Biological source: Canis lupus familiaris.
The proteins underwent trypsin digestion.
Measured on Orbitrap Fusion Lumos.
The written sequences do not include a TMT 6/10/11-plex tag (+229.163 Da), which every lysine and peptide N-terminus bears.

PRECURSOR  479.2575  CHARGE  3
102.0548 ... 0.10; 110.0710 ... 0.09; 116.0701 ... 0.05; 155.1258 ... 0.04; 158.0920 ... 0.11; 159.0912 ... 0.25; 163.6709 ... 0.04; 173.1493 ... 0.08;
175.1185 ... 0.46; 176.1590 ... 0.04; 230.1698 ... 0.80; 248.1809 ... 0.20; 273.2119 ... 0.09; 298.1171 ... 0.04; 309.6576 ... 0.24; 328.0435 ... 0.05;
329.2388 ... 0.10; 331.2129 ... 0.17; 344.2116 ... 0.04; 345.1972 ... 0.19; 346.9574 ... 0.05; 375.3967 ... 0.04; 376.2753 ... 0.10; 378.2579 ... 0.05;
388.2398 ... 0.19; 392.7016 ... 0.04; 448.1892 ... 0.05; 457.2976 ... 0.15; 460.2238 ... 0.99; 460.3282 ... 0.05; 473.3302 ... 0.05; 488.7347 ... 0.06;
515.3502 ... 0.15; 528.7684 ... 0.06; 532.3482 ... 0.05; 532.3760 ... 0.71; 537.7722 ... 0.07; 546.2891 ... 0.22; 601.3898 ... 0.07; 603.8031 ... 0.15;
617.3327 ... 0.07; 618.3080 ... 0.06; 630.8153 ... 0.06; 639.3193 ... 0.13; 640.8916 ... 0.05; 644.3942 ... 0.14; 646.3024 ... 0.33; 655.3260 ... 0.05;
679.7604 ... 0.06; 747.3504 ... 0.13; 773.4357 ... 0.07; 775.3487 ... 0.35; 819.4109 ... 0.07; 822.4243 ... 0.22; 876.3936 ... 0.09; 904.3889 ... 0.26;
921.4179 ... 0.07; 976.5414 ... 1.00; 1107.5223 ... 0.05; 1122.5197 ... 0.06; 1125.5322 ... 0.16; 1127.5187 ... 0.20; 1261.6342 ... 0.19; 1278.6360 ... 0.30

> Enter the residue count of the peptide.
The peptide has 7 residues.

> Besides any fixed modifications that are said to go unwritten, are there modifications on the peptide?
No, nothing to report.

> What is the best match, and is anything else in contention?
DDWEEKR
Chance of being right: 99%
Could also be: none close

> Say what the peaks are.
[(976.5414, "y5"), (460.2238, "b2"), (230.1698, "whole tag"), (532.3760, "y2"), (175.1185, "y1"), (775.3487, "b4"), (646.3024, "b3"), (904.3889, "b5"), (159.0912, "immonium W"), (546.2891, "y6++"), (345.1972, "b1"), (1261.6342, "b6"), (331.2129, "y3++"), (515.3502, "y2-NH3"), (644.3942, "y3-NH3"), (747.3504, "a4"), (158.0920, "y1-NH3"), (102.0548, "immonium E"), (876.3936, "a5"), (773.4357, "y4-NH3"), (537.7722, "y6-NH3++"), (618.3080, "a3")]

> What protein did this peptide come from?
Matrin-3 (MATR3, A0A8C0S315), residues 176 to 182.